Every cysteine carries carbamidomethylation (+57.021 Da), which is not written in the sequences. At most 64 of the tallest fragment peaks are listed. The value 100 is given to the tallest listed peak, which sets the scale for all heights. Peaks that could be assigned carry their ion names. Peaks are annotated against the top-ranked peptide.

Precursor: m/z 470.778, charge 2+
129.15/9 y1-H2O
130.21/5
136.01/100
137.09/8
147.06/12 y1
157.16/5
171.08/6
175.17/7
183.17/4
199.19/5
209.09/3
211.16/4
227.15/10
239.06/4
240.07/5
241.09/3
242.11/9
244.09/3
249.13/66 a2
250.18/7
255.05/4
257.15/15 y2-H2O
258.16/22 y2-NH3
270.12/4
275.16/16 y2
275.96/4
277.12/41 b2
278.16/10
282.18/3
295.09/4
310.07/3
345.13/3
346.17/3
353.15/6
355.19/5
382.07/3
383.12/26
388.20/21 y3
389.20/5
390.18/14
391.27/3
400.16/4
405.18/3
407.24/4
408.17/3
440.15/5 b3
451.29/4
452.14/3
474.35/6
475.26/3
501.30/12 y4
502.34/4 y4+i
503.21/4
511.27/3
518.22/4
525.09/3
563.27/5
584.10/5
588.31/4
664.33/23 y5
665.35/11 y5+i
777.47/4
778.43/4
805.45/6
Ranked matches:
1) YLYLLQK (99%)
Formula: C47H73N9O11; Share of listed intensity explained: 41%; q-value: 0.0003; Protein's organism: Trichodesmium erythraeum; Neutral mass: 939.541 Da; Residues whose order the peaks leave open: Y1-L2

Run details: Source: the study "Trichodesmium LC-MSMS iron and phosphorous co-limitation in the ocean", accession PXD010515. Sample species: Trichodesmium erythraeum IMS101. Sample details: strain: IMS101. The peptides come from proteins digested with trypsin. The mass spectrometer was Orbitrap Fusion. MS2 resolution: low (0.5 m/z tolerance).